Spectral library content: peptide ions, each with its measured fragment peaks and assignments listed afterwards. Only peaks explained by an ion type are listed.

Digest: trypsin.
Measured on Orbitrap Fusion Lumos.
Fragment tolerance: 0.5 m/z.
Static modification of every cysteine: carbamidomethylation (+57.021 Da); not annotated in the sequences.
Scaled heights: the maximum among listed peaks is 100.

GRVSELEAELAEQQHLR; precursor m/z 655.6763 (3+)
110.1 68 H immonium
175.0 13 y1
213.1 18 y3(2+)
288.3 39 y2
341.2 12 y5(2+)
421.7 40 b8(2+)
425.2 44 y3
497.8 16 y8(2+)
501.3 22 a5
529.2 31 b5
642.1 43 b6
681.2 49 y5
706.9 14 b13(2+)
771.4 59 b7
772.3 20 b7 13C
810.4 100 y6
842.3 70 b8
863.4 18 y7-H2O
881.4 94 y7
882.3 12 y7 13C
971.3 30 b9
Assignment confidence: very high, 99%

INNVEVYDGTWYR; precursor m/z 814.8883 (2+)
159.1 11 W immonium
175.1 14 y1
211.1 13 b2-NH3
228.1 30 b2
325.2 15 b3-NH3
342.1 36 b3
413.2 7 a4
506.1 8 y3-H2O
682.3 100 y5
797.3 24 y6
960.3 15 y7
Assignment confidence: very high, 99%